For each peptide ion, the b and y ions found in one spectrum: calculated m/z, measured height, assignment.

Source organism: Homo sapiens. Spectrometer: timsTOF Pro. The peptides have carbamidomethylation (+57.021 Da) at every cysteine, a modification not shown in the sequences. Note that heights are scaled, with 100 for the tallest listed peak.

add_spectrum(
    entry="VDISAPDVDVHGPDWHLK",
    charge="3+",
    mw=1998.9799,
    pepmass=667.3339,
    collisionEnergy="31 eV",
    mass=[215.103, 260.197, 328.187, 397.256, 398.211, 415.219, 486.256, 495.251, 544.785, 583.309, 583.335, 602.299, 603.293, 651.820, 651.833, 698.336, 698.362, 709.333, 709.347, 757.873, 793.392, 795.415, 797.404, 836.908, 852.436, 893.450, 950.963, 989.495, 1011.499, 1088.564, 1203.591, 1302.659, 1417.686],
    i=[28, 37, 100, 17, 20, 47, 24, 75, 23, 26, 22, 31, 8, 42, 37, 49, 9, 21, 25, 90, 65, 35, 3, 100, 80, 94, 46, 44, 3, 12, 12, 19, 17],
    ion=["b2", "y2", "b3", "y3", "y6(2+)", "b4", "b5", "y8(2+)", "y9(2+)", "b6", "y4", "y10(2+)", "b12(2+)", "b13(2+)", "y11(2+)", "b7", "y5", "b14(2+)", "y12(2+)", "y13(2+)", "y14(2+)", "y6", "b8", "y15(2+)", "y7", "y16(2+)", "y17(2+)", "y8", "b10", "y9", "y10", "y11", "y12"]
)

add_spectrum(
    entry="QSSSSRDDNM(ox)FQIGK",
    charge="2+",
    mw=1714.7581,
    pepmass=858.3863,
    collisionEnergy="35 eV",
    mass=[317.218, 445.277, 592.345, 748.322, 1124.427, 1271.496],
    i=[57, 70, 100, 90, 35, 10],
    ion=["y3", "y4", "y5", "b7", "b10", "b11"]
)

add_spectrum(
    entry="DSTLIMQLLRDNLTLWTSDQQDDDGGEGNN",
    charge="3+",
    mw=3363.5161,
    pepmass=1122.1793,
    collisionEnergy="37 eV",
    mass=[304.125, 433.168, 490.189, 530.282, 547.211, 661.323, 662.238, 700.864, 757.406, 777.265, 789.381, 807.930, 864.472, 892.292, 902.465, 957.511, 1020.350, 1171.650, 1352.608, 1637.595],
    i=[54, 59, 100, 41, 54, 57, 88, 62, 79, 56, 12, 46, 82, 42, 28, 62, 20, 28, 34, 25],
    ion=["y3", "y4", "y5", "b5", "y6", "b6", "y7", "b12(2+)", "b13(2+)", "y8", "b7", "b14(2+)", "b15(2+)", "y9", "b8", "b16(2+)", "y10", "b10", "y24(2+)", "y15"]
)

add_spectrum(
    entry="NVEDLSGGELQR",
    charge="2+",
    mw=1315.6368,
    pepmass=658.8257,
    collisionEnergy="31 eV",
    mass=[214.119, 303.178, 343.161, 416.262, 458.188, 545.304, 571.272, 602.326, 658.304, 659.347, 715.326, 746.379, 772.347, 859.463, 901.390, 974.490, 1103.533],
    i=[59, 25, 29, 33, 86, 21, 28, 62, 21, 86, 22, 100, 20, 32, 19, 38, 58],
    ion=["b2", "y2", "b3", "y3", "b4", "y4", "b5", "y5", "b6", "y6", "b7", "y7", "b8", "y8", "b9", "y9", "y10"]
)

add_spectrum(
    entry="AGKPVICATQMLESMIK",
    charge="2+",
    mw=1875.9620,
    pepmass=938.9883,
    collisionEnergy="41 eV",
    mass=[257.161, 354.214, 391.237, 453.282, 478.269, 566.366, 607.312, 726.397, 797.434, 851.437, 898.482, 979.495, 1151.580, 1157.581, 1311.611, 1399.707, 1424.695],
    i=[57, 67, 60, 72, 31, 78, 54, 57, 32, 22, 50, 100, 37, 7, 34, 39, 46],
    ion=["b3", "b4", "y3", "b5", "y4", "b6", "y5", "b7", "b8", "y7", "b9", "y8", "y10", "b11", "y11", "b13", "y12"]
)

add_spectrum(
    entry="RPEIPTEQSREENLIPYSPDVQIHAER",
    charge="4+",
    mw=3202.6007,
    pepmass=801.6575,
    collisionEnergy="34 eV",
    mass=[375.199, 412.219, 426.738, 476.248, 496.288, 512.258, 532.778, 576.294, 625.342, 662.336, 706.352, 753.400, 762.894, 783.879, 840.421, 852.469, 896.963, 967.496, 1064.548, 1070.537, 1411.696],
    i=[47, 71, 65, 76, 55, 59, 48, 55, 27, 39, 99, 23, 34, 86, 100, 39, 22, 29, 5, 65, 5],
    ion=["y3", "b7(2+)", "y7(2+)", "b8(2+)", "b4", "y4", "y9(2+)", "y10(2+)", "y5", "b11(2+)", "y12(2+)", "y6", "y13(2+)", "b13(2+)", "b14(2+)", "y7", "b15(2+)", "y8", "y9", "b18(2+)", "y12"]
)

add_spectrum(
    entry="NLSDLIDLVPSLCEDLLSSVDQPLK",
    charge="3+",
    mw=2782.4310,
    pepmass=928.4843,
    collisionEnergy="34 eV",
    mass=[357.250, 430.193, 485.308, 543.277, 550.322, 600.335, 656.361, 672.356, 699.404, 771.388, 786.436, 873.468, 884.472, 900.956, 950.490, 983.541, 986.552, 1099.636, 1121.088, 1214.663, 1280.710],
    i=[51, 23, 19, 25, 3, 21, 19, 5, 28, 4, 19, 45, 11, 100, 25, 40, 18, 13, 13, 23, 11],
    ion=["y3", "b4", "y4", "b5", "y10(2+)", "y5", "b6", "y12(2+)", "y6", "b7", "y7", "y8", "b8", "y16(2+)", "y17(2+)", "b9", "y9", "y10", "y20(2+)", "y11", "b12"]
)

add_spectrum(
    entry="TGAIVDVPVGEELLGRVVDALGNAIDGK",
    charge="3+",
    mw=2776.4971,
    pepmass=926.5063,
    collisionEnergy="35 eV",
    mass=[230.114, 319.161, 343.198, 442.266, 557.293, 656.361, 674.347, 909.504, 1061.579, 1168.626, 1218.161],
    i=[54, 39, 100, 36, 29, 67, 33, 39, 47, 46, 45],
    ion=["b3", "y3", "b4", "b5", "b6", "b7", "y7", "b10", "y21(2+)", "y23(2+)", "y24(2+)"]
)

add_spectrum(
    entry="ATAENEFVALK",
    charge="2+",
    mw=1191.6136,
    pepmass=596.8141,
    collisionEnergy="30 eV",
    mass=[260.197, 331.234, 373.172, 430.302, 577.371, 706.413, 820.456, 949.499, 1020.536],
    i=[50, 100, 34, 36, 51, 14, 80, 60, 69],
    ion=["y2", "y3", "b4", "y4", "y5", "y6", "y7", "y8", "y9"]
)

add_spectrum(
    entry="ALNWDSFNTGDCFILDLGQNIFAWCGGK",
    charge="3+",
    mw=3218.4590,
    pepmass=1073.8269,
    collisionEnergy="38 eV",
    mass=[261.156, 421.186, 600.278, 607.266, 678.303, 687.310, 825.371, 919.967, 1052.498, 1193.551],
    i=[79, 45, 37, 100, 47, 49, 14, 16, 32, 86],
    ion=["y3", "y4", "b5", "y5", "y6", "b6", "y7", "y16(2+)", "y9", "y21(2+)"]
)

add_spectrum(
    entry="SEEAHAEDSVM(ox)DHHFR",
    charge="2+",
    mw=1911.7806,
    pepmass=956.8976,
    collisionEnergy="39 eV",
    mass=[554.221, 596.305, 625.258, 754.300, 869.327],
    i=[25, 66, 62, 100, 27],
    ion=["b5", "y4", "b6", "b7", "b8"]
)